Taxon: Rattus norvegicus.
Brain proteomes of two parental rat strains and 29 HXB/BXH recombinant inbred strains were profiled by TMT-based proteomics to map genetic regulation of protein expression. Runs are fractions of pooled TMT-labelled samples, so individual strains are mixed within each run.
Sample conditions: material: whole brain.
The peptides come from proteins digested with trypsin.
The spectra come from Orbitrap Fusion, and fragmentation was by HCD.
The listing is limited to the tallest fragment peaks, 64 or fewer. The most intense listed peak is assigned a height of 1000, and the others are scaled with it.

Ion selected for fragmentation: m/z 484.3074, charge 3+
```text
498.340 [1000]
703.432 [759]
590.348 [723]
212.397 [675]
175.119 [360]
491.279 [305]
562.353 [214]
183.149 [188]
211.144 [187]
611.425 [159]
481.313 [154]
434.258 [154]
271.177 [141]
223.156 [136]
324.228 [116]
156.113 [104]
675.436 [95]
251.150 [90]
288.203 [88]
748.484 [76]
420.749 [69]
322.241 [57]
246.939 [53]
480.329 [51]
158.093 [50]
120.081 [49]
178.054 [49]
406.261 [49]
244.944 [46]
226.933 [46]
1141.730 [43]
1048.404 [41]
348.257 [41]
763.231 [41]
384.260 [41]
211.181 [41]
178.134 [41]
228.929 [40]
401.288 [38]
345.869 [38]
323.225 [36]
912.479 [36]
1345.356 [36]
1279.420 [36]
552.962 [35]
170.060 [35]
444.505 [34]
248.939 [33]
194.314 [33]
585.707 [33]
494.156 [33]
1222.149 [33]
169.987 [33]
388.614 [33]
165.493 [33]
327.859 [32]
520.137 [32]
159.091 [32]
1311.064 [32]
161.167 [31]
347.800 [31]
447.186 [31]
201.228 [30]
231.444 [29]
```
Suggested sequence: [+304.2071]-EGVLHIPIIR
Confidence: 99%
Also possible: n/a
Theoretical neutral mass: 1449.8992 Da; Precursor error: +0.8 ppm; Intensity explained: 70%; Neutral mass: 1449.900 Da
Peak labels:
m/z 175.119: y1
m/z 288.203: y2
m/z 401.288: y3
m/z 498.340: y4
m/z 611.425: y5
m/z 748.484: y6
m/z 434.258: b1
m/z 491.279: b2
m/z 590.348: b3
m/z 703.432: b4
m/z 420.749: b5(2+)
m/z 158.093: y1-NH3
m/z 271.177: y2-NH3
m/z 384.260: y3-NH3
m/z 480.329: y4-H2O
m/z 481.313: y4-NH3
m/z 406.261: a1
m/z 562.353: a3
m/z 675.436: a4
m/z 183.149: IP-CO internal
m/z 211.144: IP internal
m/z 223.156: LH-CO internal
m/z 251.150: LH internal
m/z 324.228: IPI internal